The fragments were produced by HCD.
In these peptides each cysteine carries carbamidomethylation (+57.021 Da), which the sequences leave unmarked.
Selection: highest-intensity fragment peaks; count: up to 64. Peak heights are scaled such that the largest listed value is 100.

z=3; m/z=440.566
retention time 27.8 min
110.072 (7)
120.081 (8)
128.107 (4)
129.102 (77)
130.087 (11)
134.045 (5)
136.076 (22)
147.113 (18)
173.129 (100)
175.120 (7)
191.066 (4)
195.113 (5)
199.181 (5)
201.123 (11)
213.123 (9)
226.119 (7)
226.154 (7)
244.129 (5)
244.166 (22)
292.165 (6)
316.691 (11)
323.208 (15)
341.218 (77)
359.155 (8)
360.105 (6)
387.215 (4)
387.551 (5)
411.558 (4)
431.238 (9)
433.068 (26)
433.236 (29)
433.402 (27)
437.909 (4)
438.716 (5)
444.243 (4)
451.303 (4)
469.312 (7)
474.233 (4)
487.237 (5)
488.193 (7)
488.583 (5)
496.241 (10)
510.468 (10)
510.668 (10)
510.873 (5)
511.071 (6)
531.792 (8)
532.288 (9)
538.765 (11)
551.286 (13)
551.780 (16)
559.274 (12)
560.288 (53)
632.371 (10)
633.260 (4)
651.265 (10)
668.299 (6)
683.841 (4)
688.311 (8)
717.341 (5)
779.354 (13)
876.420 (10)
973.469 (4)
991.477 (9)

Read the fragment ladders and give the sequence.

Given a precursor m/z of 440.566 and a charge of 3+, the neutral mass equals 1318.676 Da.

y-ion ladder, read starting at the C-terminus, from H2O plus a proton (19.018):
y1 147.113: +128.095 = K
y2 244.166: +97.053 = P
y3 341.218: +97.052 = P
y4 469.312: +128.094 = K
y5 632.371: +163.059 = Y
y 991.477: +359.106 = a gap of unknown composition
Gap from the last y ion to MH+: 328.21 = a gap of unknown composition

Take a proton (1.007) as the start and read the b series from the N-terminus:
b2 201.123: +200.116 = a gap that could be L/I + S, or T + V
b4 444.243: +243.120 = a gap that could be D + K, or G + W, or R + S
b5 559.274: +115.031 = D
b6 688.311: +129.037 = E

Across the two ladders, b 201.123 to the complement of y 991.477: 128.09 = K
Across the two ladders, b 444.243 to the complement of y 991.477: 115.03 = D

Together the steps give (200.116 Da)KDDEYKPPK, with each open stretch written as its mass.

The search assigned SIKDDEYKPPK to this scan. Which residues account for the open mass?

- SI: calculated 200.116, observed 200.116
Its calculated mass is 1318.677 Da, and the precursor gives 1318.676.

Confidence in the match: secure, 99%
Assigned peaks:
129.102 → y1-H2O
130.087 → y1-NH3
136.076 → Imm-Y
147.113 → y1
173.129 → a2
195.113 → int. PP
201.123 → b2
226.154 → y2-H2O
244.129 → int. KD
244.166 → y2
292.165 → int. YK
316.691 → y5^2+
323.208 → y3-H2O
341.218 → y3
359.155 → int. KDD
360.105 → int. DDE
411.558 → y10^3+
444.243 → b4
451.303 → y4-H2O
469.312 → y4
487.237 → y8-H2O^2+
496.241 → y8^2+
538.765 → b9^2+
551.286 → y9-H2O^2+
551.780 → y9-NH3^2+
559.274 → b5
560.288 → y9^2+
632.371 → y5
688.311 → b6
973.469 → y8-H2O
991.477 → y8